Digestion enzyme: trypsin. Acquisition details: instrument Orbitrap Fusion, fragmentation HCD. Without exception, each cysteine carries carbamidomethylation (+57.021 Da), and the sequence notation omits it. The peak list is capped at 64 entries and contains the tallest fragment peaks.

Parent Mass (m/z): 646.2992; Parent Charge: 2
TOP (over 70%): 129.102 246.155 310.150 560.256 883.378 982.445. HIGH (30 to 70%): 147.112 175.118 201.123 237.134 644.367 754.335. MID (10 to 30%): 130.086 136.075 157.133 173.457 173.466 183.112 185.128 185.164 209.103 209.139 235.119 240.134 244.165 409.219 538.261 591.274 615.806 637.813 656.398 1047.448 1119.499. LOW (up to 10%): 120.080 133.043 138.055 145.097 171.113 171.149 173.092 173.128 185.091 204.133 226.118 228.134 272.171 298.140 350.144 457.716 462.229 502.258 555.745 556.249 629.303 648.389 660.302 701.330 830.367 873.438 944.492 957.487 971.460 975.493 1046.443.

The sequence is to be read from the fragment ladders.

The precursor has m/z 646.2992 and charge 2+, which gives a neutral mass of 1290.584 Da.

Reading from the C-terminal end, the y series starts at water plus a proton (19.018):
y1 175.118: +156.100 = R
y2 246.155: +71.037 = A
y4 462.229: +216.074 = tentatively D + T, or E + S, order unknown
y5 591.274: +129.045 = E
y6 754.335: +163.061 = Y
y7 883.378: +129.043 = E
y8 982.445: +99.067 = V
y9 1119.499: +137.054 = H
Delta (MH+ - last y): 172.09 = tentatively A + T, order unknown

Beginning at a proton (1.007), read the b ions from the N-terminus:
b2 173.092: +172.085 = tentatively A + T, order unknown
b3 310.150: +137.058 = H
b4 409.219: +99.069 = V
b5 538.261: +129.042 = E
b6 701.330: +163.069 = Y
b7 830.367: +129.037 = E
b9 1046.443: +216.076 = tentatively D + T, or E + S, order unknown
Final b -> MH+ less water: 227.14 = tentatively A + R, or L/I + N, or Q + V, order unknown

That gives [172.085 Da]HVEYE[216.076 Da]AR; these steps do not settle the rest.

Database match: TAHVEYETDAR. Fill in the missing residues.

172.085 = TA (calculated 172.085)
216.076 = TD (calculated 216.075)
Its calculated mass is 1290.584 Da, and the precursor gives 1290.584.

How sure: very strong, 99%
What each peak is: 175.118: y1 | 246.155: y2 | 462.229: y4 | 591.274: y5 | 754.335: y6 | 883.378: y7 | 982.445: y8 | 1119.499: y9 | 560.256: y9++ | 173.092: b2 | 310.150: b3 | 409.219: b4 | 538.261: b5 | 701.330: b6 | 830.367: b7 | 1046.443: b9 | 145.097: a2 | 209.103: AH internal | 209.139: HV-CO internal | 237.134: HV internal | 136.075: immonium Y